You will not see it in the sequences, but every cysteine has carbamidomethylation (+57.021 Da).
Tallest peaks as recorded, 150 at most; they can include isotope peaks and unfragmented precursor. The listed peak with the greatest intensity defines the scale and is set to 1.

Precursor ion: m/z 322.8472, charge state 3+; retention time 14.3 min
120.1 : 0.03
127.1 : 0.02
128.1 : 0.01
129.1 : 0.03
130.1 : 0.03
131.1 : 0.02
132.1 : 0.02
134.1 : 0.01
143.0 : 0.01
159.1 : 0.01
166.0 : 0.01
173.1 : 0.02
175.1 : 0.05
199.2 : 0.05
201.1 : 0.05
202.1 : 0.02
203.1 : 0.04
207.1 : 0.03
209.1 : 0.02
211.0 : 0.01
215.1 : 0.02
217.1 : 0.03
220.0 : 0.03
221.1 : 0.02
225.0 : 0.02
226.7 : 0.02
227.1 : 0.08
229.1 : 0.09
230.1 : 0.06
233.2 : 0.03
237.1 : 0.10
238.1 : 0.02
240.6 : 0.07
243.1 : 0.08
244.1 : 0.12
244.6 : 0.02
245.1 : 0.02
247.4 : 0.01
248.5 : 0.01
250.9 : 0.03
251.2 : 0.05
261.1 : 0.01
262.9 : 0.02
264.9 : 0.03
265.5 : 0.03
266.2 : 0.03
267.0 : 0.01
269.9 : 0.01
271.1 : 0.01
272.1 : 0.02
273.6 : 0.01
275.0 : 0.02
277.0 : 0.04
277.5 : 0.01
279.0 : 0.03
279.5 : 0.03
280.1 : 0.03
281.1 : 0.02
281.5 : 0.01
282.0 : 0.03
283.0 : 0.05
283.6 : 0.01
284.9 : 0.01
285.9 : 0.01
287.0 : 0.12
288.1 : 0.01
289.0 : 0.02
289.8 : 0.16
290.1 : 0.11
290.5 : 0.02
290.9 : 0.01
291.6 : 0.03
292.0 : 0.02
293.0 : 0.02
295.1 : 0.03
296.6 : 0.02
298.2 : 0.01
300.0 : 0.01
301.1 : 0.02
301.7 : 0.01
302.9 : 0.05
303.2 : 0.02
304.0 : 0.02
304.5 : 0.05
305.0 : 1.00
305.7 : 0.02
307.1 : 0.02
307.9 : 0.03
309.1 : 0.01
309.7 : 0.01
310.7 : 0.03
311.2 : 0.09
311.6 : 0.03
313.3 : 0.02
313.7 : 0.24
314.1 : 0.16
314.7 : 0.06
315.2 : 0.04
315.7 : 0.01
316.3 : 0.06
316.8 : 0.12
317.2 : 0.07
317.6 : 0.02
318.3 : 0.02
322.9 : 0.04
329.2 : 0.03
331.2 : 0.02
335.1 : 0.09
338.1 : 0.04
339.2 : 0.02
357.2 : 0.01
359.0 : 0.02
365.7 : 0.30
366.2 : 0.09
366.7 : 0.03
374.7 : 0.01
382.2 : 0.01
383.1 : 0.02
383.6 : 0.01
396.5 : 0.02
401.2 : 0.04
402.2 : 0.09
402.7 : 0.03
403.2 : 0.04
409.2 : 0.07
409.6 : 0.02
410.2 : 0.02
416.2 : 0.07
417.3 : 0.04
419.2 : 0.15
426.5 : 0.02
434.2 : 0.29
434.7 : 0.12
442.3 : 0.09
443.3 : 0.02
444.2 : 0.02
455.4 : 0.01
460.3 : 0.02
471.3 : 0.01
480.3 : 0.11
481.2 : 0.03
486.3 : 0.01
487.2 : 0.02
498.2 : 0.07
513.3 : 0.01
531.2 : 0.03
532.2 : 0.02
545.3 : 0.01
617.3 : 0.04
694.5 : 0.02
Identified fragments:
| m/z | ion |
|---|---|
| 175.1 | y1 |
| 338.1 | y2 |
| 409.2 | y3 |
| 480.3 | y4 |
| 617.3 | y5 |
| 365.7 | y6 2+ |
| 434.2 | y7 2+ |
| 290.1 | y7 3+ |
| 237.1 | b2 |
| 487.2 | b4 |
| 244.1 | b4 2+ |
| 316.8 | precursor-H2O 3+ |
| 481.2 | y4 M+1 |
Candidates, best first:
1. VHIHAAYR (almost certain, 99%)
Mods: none; Molecular formula: C44H67N15O10; Mass error: +0.2 ppm; Intensity explained: 20%; Protein: Basigin (Bsg, P18572); Location: 79-86; Neutral mass: 965.520 Da

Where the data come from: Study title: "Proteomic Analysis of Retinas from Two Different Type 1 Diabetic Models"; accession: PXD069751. Organism(s): Mus musculus. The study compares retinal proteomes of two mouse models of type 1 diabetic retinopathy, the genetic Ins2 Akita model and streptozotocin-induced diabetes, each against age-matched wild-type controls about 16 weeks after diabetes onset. The sample: material: retina. The protein sample was treated with trypsin for digestion. Instrument: Orbitrap Eclipse; fragmentation: CID. Fragment tolerance: 0.5 m/z.